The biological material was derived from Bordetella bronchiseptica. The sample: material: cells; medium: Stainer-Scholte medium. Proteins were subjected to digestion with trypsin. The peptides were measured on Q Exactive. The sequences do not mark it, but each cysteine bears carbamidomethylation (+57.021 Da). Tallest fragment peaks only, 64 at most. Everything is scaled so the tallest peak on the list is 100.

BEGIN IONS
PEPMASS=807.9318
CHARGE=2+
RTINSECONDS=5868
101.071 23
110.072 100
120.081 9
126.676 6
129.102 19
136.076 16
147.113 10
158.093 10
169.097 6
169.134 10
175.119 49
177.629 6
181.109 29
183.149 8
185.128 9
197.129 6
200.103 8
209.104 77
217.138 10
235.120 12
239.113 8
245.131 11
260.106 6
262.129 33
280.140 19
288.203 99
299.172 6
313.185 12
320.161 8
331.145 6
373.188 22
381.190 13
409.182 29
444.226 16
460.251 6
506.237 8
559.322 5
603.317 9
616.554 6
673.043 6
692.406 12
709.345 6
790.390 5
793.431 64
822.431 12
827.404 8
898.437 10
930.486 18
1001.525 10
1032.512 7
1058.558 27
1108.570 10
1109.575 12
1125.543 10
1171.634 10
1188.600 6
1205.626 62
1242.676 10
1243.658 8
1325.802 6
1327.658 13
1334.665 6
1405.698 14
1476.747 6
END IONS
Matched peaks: y1 175.119, y2 288.203, y4 460.251, y5 559.322, y7 793.431, y8 930.486, y9 1001.525, y10 1058.558, y11 1171.634, y12 1242.676, b2 245.131, b3 373.188, b4 444.226, b8 822.431, b13 1327.658, y1-NH3 158.093, a2 217.138, AH-CO internal 181.109, AL internal 185.128, QA internal 200.103, AH internal 209.104, HP internal 235.120, MQ internal 260.106, QAL internal 313.185, MQA internal 331.145, HVGD internal 409.182, PHVGD internal 506.237, imm. Q 101.071, imm. H 110.072
Candidates:
1. LMQALGAHPHVGDIR: 99%
Mods: none
Monoisotopic mass: 1613.8460 Da
Error: +1.9 ppm
Intensity explained: 64%
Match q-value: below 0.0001
Protein match: Diaminobutyrate--2-oxoglutarate transaminase (BB3223, A0A0H3LQL3)
Location: 343-357
Protein's organism: Bordetella bronchiseptica
Measured neutral mass: 1613.849 Da